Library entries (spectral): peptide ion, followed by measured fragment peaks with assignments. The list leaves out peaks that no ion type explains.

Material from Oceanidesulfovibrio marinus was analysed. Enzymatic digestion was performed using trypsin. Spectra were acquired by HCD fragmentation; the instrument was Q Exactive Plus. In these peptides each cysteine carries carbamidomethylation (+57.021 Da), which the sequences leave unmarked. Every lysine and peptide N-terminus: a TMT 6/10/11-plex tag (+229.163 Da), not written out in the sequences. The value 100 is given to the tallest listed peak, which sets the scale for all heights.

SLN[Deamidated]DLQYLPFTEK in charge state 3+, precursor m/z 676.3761
101.071 : 14.7 <imm(Q)>, 102.055 : 12.1 <imm(E)>, 120.081 : 13.5 <imm(F)>, 136.076 : 100.0 <imm(Y)>, 217.133 : 18.4 <int. PF-CO>,
230.170 : 13.9 <whole tag>, 245.128 : 10.9 <int. PF>, 376.275 : 53.3 <y1+>, 416.741 : 10.9 <y5-H2O++>, 425.747 : 20.5 <y5++>,
505.317 : 15.8 <y2+>, 606.365 : 32.1 <y3+>, 660.339 : 44.3 <b4+>, 753.434 : 9.7 <y4+>, 773.424 : 18.8 <b5+>,
850.486 : 83.7 <y5+>, 901.482 : 58.4 <b6+>, 1036.550 : 5.0 <a7+>, 1064.546 : 25.2 <b7+>, 1177.634 : 7.9 <b8+>
Confidence in the match: 0.95

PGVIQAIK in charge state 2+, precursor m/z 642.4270
230.170 : 100.0 <whole tag>, 376.275 : 53.5 <y1+>, 384.244 : 7.5 <b2+>, 455.317 : 8.7 <a3+>, 483.312 : 18.9 <b3+>,
489.359 : 7.7 <y2+>, 560.397 : 13.4 <y3+>, 596.396 : 11.8 <b4+>, 688.455 : 10.0 <y4+>, 795.492 : 8.7 <b6+>,
801.539 : 11.4 <y5+>, 908.574 : 7.0 <b7+>
Confidence in the match: 0.99